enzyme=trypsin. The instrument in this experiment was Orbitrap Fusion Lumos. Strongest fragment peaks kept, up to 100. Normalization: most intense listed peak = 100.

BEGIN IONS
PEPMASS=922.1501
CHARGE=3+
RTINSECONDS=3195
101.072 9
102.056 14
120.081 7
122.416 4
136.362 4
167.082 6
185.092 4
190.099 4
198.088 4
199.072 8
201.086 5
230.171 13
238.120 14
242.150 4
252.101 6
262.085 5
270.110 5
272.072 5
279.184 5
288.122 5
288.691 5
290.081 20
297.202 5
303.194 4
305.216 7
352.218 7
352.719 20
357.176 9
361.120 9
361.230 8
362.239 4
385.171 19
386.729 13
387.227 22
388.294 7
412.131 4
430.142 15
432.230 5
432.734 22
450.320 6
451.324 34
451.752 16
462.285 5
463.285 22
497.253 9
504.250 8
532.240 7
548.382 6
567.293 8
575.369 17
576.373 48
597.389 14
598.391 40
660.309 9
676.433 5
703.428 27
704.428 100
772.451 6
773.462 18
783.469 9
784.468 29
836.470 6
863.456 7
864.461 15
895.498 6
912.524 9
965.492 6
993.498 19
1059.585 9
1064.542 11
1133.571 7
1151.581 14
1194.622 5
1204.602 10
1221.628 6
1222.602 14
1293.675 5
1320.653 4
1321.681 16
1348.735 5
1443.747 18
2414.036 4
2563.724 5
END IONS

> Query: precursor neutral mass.
Take the m/z, subtract 1.00728, multiply what remains by 3, and you get 2763.428 Da.

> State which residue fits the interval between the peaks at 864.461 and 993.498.
The interval measures 129.037 and matches glutamate (E), residue mass 129.043.

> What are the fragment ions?
Q immonium (101.072), E immonium (102.056), F immonium (120.081), internal PS-H2O (167.082), internal PS (185.092), internal LQ (242.150), internal C[Carbamidomethyl]E-CO (262.085), internal EAS-H2O (270.110), internal C[Carbamidomethyl]E-H2O (272.072), internal EAS (288.122), internal C[Carbamidomethyl]E (290.081), cleaved tag (305.216), internal C[Carbamidomethyl]EA (361.120), b1 (362.239), internal PSAE (385.171), y1 (451.324), b2 (463.285), internal PSAEF (532.240), a3 (548.382), b3 (576.373), y2 (598.391), a4 (676.433), b4 (704.428), y3 (784.468), a5 (836.470), b5 (864.461), y4-NH3 (895.498), y4 (912.524), b6 (993.498), y5 (1059.585), b7 (1064.542), b8-H2O (1133.571), b8 (1151.581), a9 (1194.622), b9-H2O (1204.602), b9 (1222.602), b10 (1321.681), y9 (1443.747)

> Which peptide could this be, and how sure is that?
[TMTpro]-GTLQC[Carbamidomethyl]EASAVPSAEFQWFK[TMTpro]
Chance of being right: 0.99

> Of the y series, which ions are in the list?
y1, y2, y3, y4, y5 and y9.

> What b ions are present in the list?
b1, b2, b3, b4, b5, b6, b7, b8, b9 and b10.